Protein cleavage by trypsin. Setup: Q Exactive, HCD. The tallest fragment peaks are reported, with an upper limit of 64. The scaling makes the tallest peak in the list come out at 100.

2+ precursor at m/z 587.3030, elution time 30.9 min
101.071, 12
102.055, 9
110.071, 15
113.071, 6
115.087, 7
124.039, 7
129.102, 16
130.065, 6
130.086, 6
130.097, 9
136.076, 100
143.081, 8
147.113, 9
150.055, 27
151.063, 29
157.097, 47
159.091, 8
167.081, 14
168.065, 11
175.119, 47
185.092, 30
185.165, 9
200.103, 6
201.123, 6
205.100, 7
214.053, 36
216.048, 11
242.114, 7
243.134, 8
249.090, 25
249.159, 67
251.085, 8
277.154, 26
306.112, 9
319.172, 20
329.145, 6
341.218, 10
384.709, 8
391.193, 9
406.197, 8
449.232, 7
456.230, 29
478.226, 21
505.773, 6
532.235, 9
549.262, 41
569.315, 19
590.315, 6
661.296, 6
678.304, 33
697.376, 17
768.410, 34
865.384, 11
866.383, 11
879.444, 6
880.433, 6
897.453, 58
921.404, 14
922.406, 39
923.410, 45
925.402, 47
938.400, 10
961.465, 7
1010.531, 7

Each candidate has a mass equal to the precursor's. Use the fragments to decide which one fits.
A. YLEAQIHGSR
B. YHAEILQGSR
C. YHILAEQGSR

Which one? A, YLEAQIHGSR. The matched b and y ions number 13 for A, 4 for B and 4 for C.

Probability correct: 0.99
Identified fragments:
  101.071 immonium Q
  102.055 immonium E
  110.071 immonium H
  136.076 immonium Y
  175.119 y1
  249.159 a2
  277.154 b2
  319.172 y3
  329.145 int EAQ
  384.709 y7^2
  406.197 b3
  449.232 y8^2
  456.230 y4
  505.773 y9^2
  569.315 y5
  697.376 y6
  768.410 y7
  879.444 y8-18
  880.433 y8-17
  897.453 y8
  1010.531 y9